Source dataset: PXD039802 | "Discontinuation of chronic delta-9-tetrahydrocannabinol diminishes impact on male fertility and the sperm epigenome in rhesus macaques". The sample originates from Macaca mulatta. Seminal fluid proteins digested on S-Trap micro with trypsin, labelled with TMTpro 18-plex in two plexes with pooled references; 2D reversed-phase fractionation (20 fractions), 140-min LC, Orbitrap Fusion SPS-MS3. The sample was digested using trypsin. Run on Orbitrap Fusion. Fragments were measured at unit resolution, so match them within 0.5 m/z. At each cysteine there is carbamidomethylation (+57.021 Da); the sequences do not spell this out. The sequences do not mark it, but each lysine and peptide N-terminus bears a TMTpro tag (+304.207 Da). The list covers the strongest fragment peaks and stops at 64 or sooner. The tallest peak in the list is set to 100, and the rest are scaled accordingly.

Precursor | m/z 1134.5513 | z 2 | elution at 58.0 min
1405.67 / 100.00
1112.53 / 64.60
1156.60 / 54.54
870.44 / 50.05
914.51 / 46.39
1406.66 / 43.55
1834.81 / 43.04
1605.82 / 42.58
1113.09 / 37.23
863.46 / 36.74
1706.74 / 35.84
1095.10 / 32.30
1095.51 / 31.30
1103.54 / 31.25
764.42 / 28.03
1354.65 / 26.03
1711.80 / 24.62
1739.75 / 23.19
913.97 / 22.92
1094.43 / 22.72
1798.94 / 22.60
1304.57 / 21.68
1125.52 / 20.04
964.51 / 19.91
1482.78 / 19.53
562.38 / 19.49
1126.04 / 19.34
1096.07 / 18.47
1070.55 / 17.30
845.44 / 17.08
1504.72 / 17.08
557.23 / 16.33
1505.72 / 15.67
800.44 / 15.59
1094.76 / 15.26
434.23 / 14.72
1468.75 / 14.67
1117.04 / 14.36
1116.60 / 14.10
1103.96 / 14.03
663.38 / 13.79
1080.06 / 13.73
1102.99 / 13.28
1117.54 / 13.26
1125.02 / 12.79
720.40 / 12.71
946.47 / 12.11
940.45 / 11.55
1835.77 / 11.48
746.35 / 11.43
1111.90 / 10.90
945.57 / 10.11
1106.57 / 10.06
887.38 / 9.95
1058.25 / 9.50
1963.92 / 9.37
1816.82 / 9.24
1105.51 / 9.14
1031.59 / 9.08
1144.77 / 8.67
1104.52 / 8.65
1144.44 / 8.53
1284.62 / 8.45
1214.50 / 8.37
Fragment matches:
- 557.23: y5
- 800.44: y7
- 914.51: y8
- 1144.44: y10
- 1304.57: y11
- 1405.67: y12
- 1504.72: y13
- 1605.82: y14
- 1706.74: y15
- 1834.81: y16
- 434.23: b1
- 562.38: b2
- 663.38: b3
- 764.42: b4
- 863.46: b5
- 964.51: b6
- 1354.65: b9
- 1468.75: b10
- 1711.80: b12
- 1798.94: b13
- 1816.82: y16-H2O
- 746.35: b4-H2O
- 845.44: b5-H2O
- 946.47: b6-H2O
- 1106.57: b7-H2O
- 1125.52: precursor-H2O^2
- 1406.66: y12+i
- 1505.72: y13+i
- 1835.77: y16+i
Best candidate: EQTTVTCTENGWSPTPR
Confidence in the match: 0.99
PTMs: only the fixed ones; Elemental formula: C89[13C]7H151N25[15N]2O34S; Theoretical neutral mass: 2267.0813 Da; Intensity explained: 51%; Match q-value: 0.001